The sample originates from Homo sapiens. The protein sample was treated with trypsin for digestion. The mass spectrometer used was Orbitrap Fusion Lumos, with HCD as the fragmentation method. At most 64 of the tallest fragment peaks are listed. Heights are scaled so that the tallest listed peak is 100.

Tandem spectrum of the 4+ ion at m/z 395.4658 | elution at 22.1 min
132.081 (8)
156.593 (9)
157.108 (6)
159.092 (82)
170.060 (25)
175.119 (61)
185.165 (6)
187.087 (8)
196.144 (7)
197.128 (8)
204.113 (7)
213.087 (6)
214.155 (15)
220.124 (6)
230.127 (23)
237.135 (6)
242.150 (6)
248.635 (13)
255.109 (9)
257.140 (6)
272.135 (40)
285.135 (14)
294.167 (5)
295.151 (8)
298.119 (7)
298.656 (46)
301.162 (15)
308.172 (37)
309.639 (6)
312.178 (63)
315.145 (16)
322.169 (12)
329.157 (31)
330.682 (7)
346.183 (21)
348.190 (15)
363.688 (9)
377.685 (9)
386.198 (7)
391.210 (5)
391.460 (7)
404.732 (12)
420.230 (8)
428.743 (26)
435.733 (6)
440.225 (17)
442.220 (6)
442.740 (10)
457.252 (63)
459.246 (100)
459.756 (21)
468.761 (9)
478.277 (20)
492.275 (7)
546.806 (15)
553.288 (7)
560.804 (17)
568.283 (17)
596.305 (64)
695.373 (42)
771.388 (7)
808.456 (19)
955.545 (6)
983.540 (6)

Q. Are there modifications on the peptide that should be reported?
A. Negative.

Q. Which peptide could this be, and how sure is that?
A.
  RDGKWQIVHFHR (confidence 0.99)

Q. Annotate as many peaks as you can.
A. 156.593 = y2++ | 157.108 = y1-H2O+ | 159.092 = W immonium | 175.119 = y1+ | 214.155 = QI-CO internal | 220.124 = b4-H2O++ | 230.127 = y3++ | 237.135 = VH internal | 242.150 = QI internal | 255.109 = b2-NH3+ | 257.140 = HF-CO internal | 272.135 = b2+ | 285.135 = HF internal | 294.167 = y2-H2O+ | 295.151 = y2-NH3+ | 298.656 = y4++ | 301.162 = a3+ | 312.178 = y2+ | 315.145 = WQ internal | 322.169 = b5++ | 329.157 = b3+ | 348.190 = y5++ | 377.685 = b6-NH3++ | 386.198 = b6++ | 391.210 = prec-NH3++++ | 391.460 = prec-NH3++++ M+1 | 404.732 = y6++ | 440.225 = b4-NH3+ | 442.220 = y3-NH3+ | 442.740 = b7++ | 457.252 = b4+ | 459.246 = y3+ | 468.761 = y7++ | 478.277 = QIVH internal | 492.275 = b8++ | 553.288 = y8-NH3++ | 560.804 = b9++ | 596.305 = y4+ | 695.373 = y5+ | 771.388 = b6+ | 808.456 = y6+ | 955.545 = a8+ | 983.540 = b8+